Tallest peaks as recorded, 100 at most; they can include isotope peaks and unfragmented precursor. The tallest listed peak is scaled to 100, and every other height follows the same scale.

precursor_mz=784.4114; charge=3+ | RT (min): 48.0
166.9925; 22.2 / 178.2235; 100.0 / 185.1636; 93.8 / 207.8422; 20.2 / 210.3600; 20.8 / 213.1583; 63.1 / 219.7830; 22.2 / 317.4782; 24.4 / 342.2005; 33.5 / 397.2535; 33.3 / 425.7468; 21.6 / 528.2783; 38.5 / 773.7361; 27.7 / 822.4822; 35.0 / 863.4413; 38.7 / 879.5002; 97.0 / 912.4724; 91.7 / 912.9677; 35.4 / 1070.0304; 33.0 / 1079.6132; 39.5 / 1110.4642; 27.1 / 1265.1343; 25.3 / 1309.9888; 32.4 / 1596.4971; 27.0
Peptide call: LVEWVGTEQTESLGPQSIHLK
Confidence: 90%
Modifications: none | Calculated mass: 2350.2169 Da | Mass error: -1.9 ppm | Bond coverage: 7 of 20 | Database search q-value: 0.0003 | Source protein: Fatty acid synthase (MSMEI_4637, I7GCU8) | Protein positions: 2209-2229 | Precursor neutral mass: 2350.212 Da | Residues the ladder does not order: L1-V2, V5-E11, S12-L13, P15-I18, H19-K21
Fragment ions: 185.1636 a2, 213.1583 b2, 342.2005 b3, 397.2535 y3, 528.2783 b4, 822.4822 y7, 879.5002 y8, 912.4724 y17²⁺, 912.9677 y17²⁺+i, 1070.0304 y19²⁺, 1079.6132 y10

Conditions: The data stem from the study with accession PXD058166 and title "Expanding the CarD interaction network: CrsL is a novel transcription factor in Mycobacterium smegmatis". Sample: Mycolicibacterium smegmatis. Experimental condition: material: cells; genotype: ApeB-FLAG; treatment: anhydrotetracycline induction; dose: 10 ng/mL anhydrotetracycline; time: exponential phase (6 h); medium: Middlebrook 7H9 with 0.2% glycerol and 0.05% Tween 80; extract: anti-FLAG immunoprecipitation eluate. Proteolysis: trypsin. The mass spectrometer used was Orbitrap Fusion Lumos, with HCD as the fragmentation method.